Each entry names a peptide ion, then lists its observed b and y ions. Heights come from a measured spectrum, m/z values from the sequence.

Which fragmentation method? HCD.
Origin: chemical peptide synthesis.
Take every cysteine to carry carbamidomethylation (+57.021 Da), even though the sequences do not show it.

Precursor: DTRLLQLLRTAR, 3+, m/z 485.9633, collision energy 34
175.1190 40 y(1)
347.2037 20 y(3)
429.2694 20 y(7)^2
485.8115 60 y(8)^2
542.3535 100 y(9)^2
599.3511 60 b(5)
727.4097 20 b(6)

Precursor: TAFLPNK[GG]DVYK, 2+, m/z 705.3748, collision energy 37
147.1128 13 y(1)
173.0921 67 b(2)
310.1761 10 y(2)
320.1605 54 b(3)
409.2445 7 y(3)
433.2445 2 b(4)
489.2562 23 y(7)^2
524.2715 11 y(4)
766.4094 14 y(5)
880.4523 18 y(6)
977.5051 100 y(7)
1090.5891 11 y(8)
1237.6576 3 y(9)

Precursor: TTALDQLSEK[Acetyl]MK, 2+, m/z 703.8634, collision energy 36
147.1128 31 y(1)
203.1026 37 b(2)
274.1397 34 b(3)
278.1533 16 y(2)
448.2588 67 y(3)
577.3014 26 y(4)
664.3334 100 y(5)
777.4175 51 y(6)
905.4761 28 y(7)
1020.5031 84 y(8)
1133.5870 42 y(9)
1204.6241 34 y(10)

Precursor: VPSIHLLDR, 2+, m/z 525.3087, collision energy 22
175.1190 6 y(1)
197.1284 7 b(2)
284.1605 3 b(3)
290.1459 2 y(2)
327.1901 2 y(5)^2
383.7321 1 y(6)^2
397.2445 6 b(4)
403.2299 3 y(3)
427.2481 16 y(7)^2
475.7745 100 y(8)^2
516.3140 43 y(4)
534.3035 4 b(5)
647.3875 2 b(6)
653.3729 15 y(5)
766.4570 3 y(6)
853.4890 14 y(7)
875.4985 4 b(8)
950.5418 4 y(8)

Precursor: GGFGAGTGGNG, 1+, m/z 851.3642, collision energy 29
115.0502 1 b(2)
190.0822 15 y(2)
247.1037 8 y(3)
262.1186 7 b(3)
304.1252 22 y(4)
319.1401 21 b(4)
390.1772 30 b(5)
405.1729 56 y(5)
447.1987 22 b(6)
462.1943 100 y(6)
533.2314 33 y(7)
548.2463 30 b(7)
590.2529 55 y(8)
605.2678 11 b(8)
662.2892 21 b(9)
737.3213 25 y(9)
776.3322 25 b(10)
794.3428 5 y(10)

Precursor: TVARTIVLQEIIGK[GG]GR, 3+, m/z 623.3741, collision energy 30
175.1190 10 y(1)
201.1234 18 b(2)
232.1404 7 y(2)
321.7003 3 b(6)^2
322.6956 16 y(5)^2
371.2345 6 b(7)^2
427.7766 9 b(8)^2
474.2783 10 y(3)
491.8058 14 b(9)^2
531.2997 98 y(4)
556.3271 21 b(10)^2
642.3933 19 b(6)
644.3839 100 y(5)
741.4617 55 b(7)
757.4679 35 y(6)
834.4994 9 y(14)^2
854.5458 44 b(8)
886.5105 39 y(7)
982.6044 14 b(9)
1014.5691 10 y(8)
1111.6470 43 b(10)
1224.7311 8 b(11)

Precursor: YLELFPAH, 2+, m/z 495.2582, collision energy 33
156.0768 45 y(1)
227.1139 9 y(2)
277.1547 25 b(2)
324.1666 100 y(3)
406.1973 8 b(3)
471.2350 24 y(4)
519.2813 2 b(4)
584.3191 12 y(5)
713.3617 26 y(6)
826.4457 6 y(7)

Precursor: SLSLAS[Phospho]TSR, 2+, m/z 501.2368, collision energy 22
175.1190 2 y(1)
201.1234 52 b(2)
262.1510 2 y(2)
288.1554 16 b(3)
357.6628 3 y(6)^2
363.1987 2 y(3)
401.1787 29 y(7)^2
401.2395 4 b(4)
457.7208 6 y(8)^2
472.2766 4 b(5)
530.1970 12 y(4)
601.2341 29 y(5)
714.3182 17 y(6)
801.3502 100 y(7)

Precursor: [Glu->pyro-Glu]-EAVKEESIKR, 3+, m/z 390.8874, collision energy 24
152.1106 3 y(2)^2
175.1190 17 y(1)
183.0764 8 b(2)
208.6526 13 y(3)^2
252.1686 73 y(4)^2
282.1448 8 b(3)
303.2139 52 y(2)
316.6899 52 y(5)^2
381.2112 54 y(6)^2
410.2398 7 b(4)
416.2980 26 y(3)
445.2587 100 y(7)^2
494.7929 32 y(8)^2
503.3300 27 y(4)
539.2824 37 b(5)
632.3726 11 y(5)
668.3250 34 b(6)
755.3570 11 b(7)
761.4152 9 y(6)

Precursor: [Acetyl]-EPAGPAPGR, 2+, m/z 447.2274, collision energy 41
175.1190 29 y(1)
249.1452 7 y(5)^2
269.1132 4 b(2)
329.1932 32 y(3)
400.2303 12 y(4)
497.2831 44 y(5)
554.3045 100 y(6)
625.3416 90 y(7)
722.3944 10 y(8)